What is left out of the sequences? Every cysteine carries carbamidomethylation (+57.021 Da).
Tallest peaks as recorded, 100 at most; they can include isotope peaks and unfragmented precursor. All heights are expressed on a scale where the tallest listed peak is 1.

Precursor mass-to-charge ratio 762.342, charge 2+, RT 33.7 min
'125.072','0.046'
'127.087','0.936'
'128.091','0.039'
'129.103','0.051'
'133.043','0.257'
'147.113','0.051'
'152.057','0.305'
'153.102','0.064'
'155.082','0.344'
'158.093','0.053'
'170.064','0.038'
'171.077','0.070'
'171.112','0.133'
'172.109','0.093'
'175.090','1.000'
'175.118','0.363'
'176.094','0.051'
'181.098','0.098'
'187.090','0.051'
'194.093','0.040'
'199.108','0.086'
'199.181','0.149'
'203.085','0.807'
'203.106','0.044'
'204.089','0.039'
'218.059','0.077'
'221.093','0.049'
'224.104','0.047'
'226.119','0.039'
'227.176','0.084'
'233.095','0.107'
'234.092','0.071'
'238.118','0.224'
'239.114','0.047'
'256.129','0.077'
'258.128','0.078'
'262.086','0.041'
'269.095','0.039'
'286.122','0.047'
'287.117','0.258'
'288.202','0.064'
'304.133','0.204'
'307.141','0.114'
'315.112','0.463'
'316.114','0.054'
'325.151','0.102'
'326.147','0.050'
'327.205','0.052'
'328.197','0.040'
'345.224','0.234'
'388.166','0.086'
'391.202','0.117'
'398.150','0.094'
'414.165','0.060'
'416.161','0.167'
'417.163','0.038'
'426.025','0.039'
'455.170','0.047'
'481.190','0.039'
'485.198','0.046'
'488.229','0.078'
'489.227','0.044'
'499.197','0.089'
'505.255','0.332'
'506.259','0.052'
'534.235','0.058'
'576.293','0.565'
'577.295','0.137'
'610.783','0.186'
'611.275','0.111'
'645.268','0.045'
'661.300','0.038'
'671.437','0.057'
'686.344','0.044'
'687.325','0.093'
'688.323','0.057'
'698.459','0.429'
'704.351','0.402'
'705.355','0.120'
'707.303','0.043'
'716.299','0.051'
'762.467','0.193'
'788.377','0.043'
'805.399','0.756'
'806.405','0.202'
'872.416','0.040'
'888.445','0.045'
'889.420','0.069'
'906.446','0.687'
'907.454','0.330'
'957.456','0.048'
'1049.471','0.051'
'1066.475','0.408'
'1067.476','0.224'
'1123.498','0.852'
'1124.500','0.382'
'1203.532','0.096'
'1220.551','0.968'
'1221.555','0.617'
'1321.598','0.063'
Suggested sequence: AMTPGCTTQACGLR - 99%
Molecular formula: C59H102N20O21S3
Theoretical neutral mass: 1522.6691 Da
Species: Proteus mirabilis
Precursor neutral mass: 1522.669 Da
Peak annotations:
a2: 175.09
y11: 1220.55
internal PG-CO: 127.09
y10: 1123.50
b2: 203.09
y7: 805.40
y8: 906.45
y11 13C: 1221.56
y5: 576.29
internal PGC: 315.11
y9: 1066.48
y6: 704.35
y10 13C: 1124.50
y1: 175.12
internal PG: 155.08
y4: 505.26
y8 13C: 907.45
immonium C(cam): 133.04
y3: 345.22
y9 13C: 1067.48
internal TPG-H2O: 238.12
b3: 304.13
y7 13C: 806.41
y11++: 610.78
internal TPGC: 416.16
y5 13C: 577.30
internal GL: 171.11
y6 13C: 705.36
internal MT: 233.10
internal TP-H2O: 181.10
y11-NH3: 1203.53
y6-NH3: 687.33
internal TP: 199.11
y4-NH3: 488.23
internal GC: 218.06
internal TPG: 256.13
internal CT-CO: 234.09
y8-NH3: 889.42
y2: 288.20
y12: 1321.60
y6-NH3 13C: 688.32
internal PGC 13C: 316.11
y1-NH3: 158.09
y4 13C: 506.26
a2 13C: 176.09
b3-H2O: 286.12
internal PGCTTQ: 645.27
y7-NH3: 788.38
internal CT: 262.09
y3-NH3: 328.20
internal PG-CO 13C: 128.09
b2 13C: 204.09
internal TPGC 13C: 417.16
y12++: 661.30

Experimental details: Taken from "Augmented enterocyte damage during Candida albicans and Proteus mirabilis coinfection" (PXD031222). Species in the dataset: Candida albicans and Proteus mirabilis HI4320. Sample details: strain: HI4320; medium: KBM cell culture medium; treatment: none (unconditioned medium); time: 5 h. The proteins had been digested by trypsin. The mass spectrometer was Q Exactive HF.